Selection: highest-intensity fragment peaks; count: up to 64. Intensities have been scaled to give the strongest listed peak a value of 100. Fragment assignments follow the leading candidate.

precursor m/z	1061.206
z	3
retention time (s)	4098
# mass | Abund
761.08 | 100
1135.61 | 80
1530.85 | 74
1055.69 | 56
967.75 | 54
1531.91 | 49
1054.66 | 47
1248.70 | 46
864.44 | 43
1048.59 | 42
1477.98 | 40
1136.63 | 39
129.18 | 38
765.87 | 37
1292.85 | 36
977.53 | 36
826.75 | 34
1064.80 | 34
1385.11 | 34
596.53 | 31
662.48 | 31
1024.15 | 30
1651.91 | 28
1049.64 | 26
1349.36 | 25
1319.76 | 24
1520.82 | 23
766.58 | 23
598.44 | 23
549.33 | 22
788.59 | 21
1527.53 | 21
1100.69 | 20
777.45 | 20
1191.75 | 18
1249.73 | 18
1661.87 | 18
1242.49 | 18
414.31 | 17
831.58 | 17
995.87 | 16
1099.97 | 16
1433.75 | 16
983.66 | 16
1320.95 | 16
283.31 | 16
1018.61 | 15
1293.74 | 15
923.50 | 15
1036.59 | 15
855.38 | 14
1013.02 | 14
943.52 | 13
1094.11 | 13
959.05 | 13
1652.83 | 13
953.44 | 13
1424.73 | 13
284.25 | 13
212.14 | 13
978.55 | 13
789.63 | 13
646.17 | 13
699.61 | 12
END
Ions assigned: y_2 (284.25) | y_4 (549.33) | y_5 (662.48) | y_6 (777.45) | y_7 (864.44) | y_8 (977.53) | y_9 (1048.59) | y_10 (1135.61) | y_11 (1248.70) | y_12 (1319.76) | y_13 (1433.75) | y_14 (1530.85) | y_14^2 (765.87) | y_15 (1661.87) | y_15^2 (831.58) | y_18^2 (995.87) | y_19^2 (1064.80) | y_20^2 (1099.97) | y_23^2 (1242.49) | y_24^2 (1292.85) | y_25^2 (1349.36) | y_26^2 (1385.11) | y_28^2 (1477.98) | y_29^2 (1527.53) | y_29^3 (1018.61) | b_4 (414.31) | b_6 (598.44) | b_10 (983.66) | b_11 (1054.66) | b_12 (1191.75) | b_12^2 (596.53) | b_13^2 (646.17) | b_15 (1520.82) | b_15^2 (761.08) | b_16 (1651.91) | b_16^2 (826.75) | b_19^2 (967.75) | b_20^2 (1024.15) | b_27^3 (943.52) | y_1-H2O (129.18) | b_11-H2O (1036.59) | b_22-H2O^2 (1094.11) | y_8 13C (978.55) | y_9 13C (1049.64) | y_10 13C (1136.63) | y_11 13C (1249.73) | y_12 13C (1320.95) | y_14 13C (1531.91) | b_16 13C (1652.83)
Proposed sequence: KVADALTNAVAHVDDMPNALSALSDLH(+57.02)AHK
Certainty: 65%
Other candidates: KVADALTNAVAHVDDMPNALSALSDLHAH(+57.02)K (prob. 5%)
The peaks do not settle the modification site.

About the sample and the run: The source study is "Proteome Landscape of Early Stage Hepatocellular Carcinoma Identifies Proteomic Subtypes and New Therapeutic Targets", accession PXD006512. Sample organism: Homo sapiens. For digestion, trypsin was used. MS instrument: Orbitrap Fusion | fragmentation: HCD. Fragment m/z values are accurate only to about 0.5.